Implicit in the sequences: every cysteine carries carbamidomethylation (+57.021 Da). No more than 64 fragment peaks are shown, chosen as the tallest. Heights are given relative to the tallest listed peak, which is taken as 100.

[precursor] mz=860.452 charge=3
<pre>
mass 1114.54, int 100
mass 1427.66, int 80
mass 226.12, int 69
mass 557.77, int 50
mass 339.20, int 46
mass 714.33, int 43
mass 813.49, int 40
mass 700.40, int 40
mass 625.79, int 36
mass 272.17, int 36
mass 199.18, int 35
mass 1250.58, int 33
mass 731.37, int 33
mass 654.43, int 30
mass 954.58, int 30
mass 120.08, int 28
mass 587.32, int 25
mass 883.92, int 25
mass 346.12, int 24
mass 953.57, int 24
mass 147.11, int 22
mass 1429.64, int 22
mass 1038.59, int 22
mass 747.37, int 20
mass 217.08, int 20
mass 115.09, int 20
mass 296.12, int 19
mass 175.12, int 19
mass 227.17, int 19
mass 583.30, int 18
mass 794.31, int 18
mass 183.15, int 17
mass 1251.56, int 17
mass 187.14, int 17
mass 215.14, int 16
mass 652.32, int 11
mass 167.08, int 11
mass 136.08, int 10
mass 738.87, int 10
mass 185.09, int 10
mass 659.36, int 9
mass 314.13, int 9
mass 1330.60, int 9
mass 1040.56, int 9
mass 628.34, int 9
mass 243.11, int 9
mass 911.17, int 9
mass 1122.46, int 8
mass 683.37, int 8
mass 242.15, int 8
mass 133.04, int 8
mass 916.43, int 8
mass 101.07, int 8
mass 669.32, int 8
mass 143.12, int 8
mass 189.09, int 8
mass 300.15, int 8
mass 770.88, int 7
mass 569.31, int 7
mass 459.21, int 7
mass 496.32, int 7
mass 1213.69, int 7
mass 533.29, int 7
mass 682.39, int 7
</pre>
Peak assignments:
y1: 175.12
y2: 272.17
y5: 628.34
y7: 916.43
y9: 1114.54
y9 2+: 557.77
y11: 1330.60
y12: 1427.66
y12 2+: 714.33
y13 2+: 770.88
b2: 227.17
b5: 587.32
b6: 700.40
b7: 813.49
b9: 1038.59
b5-H2O: 569.31
b6-H2O: 682.39
a2: 199.18
internal-PS-H2O: 167.08
internal-PS: 185.09
internal-LT-CO: 187.14
internal-SE-CO: 189.09
internal-LT: 215.14
internal-SE: 217.08
internal-PQ: 226.12
internal-QL: 242.15
internal-PSE-H2O: 296.12
internal-PSE: 314.13
internal-LPQ: 339.20
immonium Q: 101.07
immonium C(cam): 133.04
Ranked matches:
1. ILTCVLLPQLPSEPTCQENLPR via the M+1 peak [0.90]
Mods: only the fixed ones | Chemical formula: C112H188N30O35S2 | Cleavages seen: 12 of 21 | Stretches of unproven order: T3-V5, P8-Q9, S12-E13, P14-T15, C16-Q17, E18-L20

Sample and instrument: Sample from Homo sapiens. Experimental condition: fraction: 01. The enzyme used for digestion was trypsin. These are HCD spectra.